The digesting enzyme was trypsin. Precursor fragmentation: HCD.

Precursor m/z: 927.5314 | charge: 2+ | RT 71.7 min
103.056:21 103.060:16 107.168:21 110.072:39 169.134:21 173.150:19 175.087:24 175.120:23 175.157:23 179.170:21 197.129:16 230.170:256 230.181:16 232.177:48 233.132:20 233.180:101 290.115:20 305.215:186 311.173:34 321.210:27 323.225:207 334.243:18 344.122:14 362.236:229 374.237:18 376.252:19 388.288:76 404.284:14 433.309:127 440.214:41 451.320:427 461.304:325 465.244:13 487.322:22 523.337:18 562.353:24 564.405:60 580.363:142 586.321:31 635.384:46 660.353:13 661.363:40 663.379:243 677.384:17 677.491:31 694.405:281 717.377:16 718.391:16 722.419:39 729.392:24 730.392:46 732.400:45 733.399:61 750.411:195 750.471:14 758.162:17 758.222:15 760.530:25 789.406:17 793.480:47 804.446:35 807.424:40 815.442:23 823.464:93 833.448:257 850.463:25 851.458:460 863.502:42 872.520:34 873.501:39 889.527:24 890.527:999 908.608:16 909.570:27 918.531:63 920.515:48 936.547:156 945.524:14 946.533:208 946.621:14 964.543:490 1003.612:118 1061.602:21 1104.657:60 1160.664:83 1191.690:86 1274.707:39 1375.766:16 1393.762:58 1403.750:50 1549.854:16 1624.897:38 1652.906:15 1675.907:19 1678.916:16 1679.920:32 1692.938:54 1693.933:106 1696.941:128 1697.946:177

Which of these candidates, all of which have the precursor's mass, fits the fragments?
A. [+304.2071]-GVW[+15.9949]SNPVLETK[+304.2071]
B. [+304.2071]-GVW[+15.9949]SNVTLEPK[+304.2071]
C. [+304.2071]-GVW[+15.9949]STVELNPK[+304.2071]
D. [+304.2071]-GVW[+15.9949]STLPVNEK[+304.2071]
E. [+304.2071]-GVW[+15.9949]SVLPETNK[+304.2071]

Answer: D ([+304.2071]-GVW[+15.9949]STLPVNEK[+304.2071]). Tally of matched b and y ions: 9 for A, 9 for B, 11 for C, 19 for D and 9 for E.

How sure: fairly high
Ions assigned:
169.13: internal-PV-28
197.13: internal-PV
290.12: internal-W[+15.9949]S
305.22: intact tag
311.17: internal-PVN
334.24: a1
362.24: b1
433.31: a2
440.21: internal-PVNE
451.32: y1
461.30: b2
562.35: y2-18
580.36: y2
635.38: a3
663.38: b3
677.38: y3-17
694.41: y3
722.42: a4
732.40: b4-18
750.41: b4
793.48: y4
823.46: a5
833.45: b5-18
851.46: b5
872.52: y5-18
873.50: y5-17
890.53: y5
918.53: p-18(2+)
936.55: a6
946.53: b6-18
964.54: b6
1003.61: y6
1061.60: b7
1104.66: y7
1160.66: b8
1191.69: y8
1274.71: b9
1375.77: y9-18
1393.76: y9
1403.75: b10